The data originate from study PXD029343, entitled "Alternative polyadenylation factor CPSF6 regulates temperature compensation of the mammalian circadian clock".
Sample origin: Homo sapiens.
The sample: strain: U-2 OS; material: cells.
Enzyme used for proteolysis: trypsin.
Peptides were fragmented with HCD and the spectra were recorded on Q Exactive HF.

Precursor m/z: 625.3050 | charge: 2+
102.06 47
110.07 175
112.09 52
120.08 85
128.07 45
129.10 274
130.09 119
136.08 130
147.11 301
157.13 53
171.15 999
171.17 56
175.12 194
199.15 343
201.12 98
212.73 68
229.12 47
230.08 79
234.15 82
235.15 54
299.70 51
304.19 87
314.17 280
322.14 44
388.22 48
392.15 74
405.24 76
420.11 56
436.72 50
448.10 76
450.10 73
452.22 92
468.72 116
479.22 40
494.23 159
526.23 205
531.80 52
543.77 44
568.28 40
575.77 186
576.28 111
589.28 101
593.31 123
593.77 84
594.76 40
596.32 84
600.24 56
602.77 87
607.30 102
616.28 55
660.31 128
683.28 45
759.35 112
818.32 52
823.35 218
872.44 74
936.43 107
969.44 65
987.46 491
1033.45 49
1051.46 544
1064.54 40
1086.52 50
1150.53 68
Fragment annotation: y1 +K (147.11), y2 +S (234.15), y4 +M[Oxidation]A (452.22), y5 +H (589.28), y6 +A (660.31), y7 +M[Dioxidation] (823.35), y8 +L (936.43), y8++ (468.72), y9 +D (1051.46), y9++ (526.23), y10 +V (1150.53), y10++ (575.77), b2 +VV (199.15), b3 +D (314.17), y1-H2O (129.10), y1-NH3 (130.09), y4-CH4SO (388.22), y6-CH4SO (596.32), y7-CH4SO (759.35), y8-CH4SO (872.44), y9-CH4SO (987.46), y9-H2O (1033.45), y10-CH4SO (1086.52), y10-CH4SO++ (543.77), a2 (171.15), precursor-CH4SO++ (593.31), int DL-CO (201.12), int DL (229.12), int DLM[Dioxidation] (392.15), immonium H (110.07)
Assignment: VVDLM[Dioxidation]AHM[Oxidation]ASK (prob. 0.90)
Theoretical neutral mass: 1248.5842 Da; Matched intensity: 70%; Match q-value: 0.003; Observed mass: 1248.595 Da; Order taken from the database: M8-A9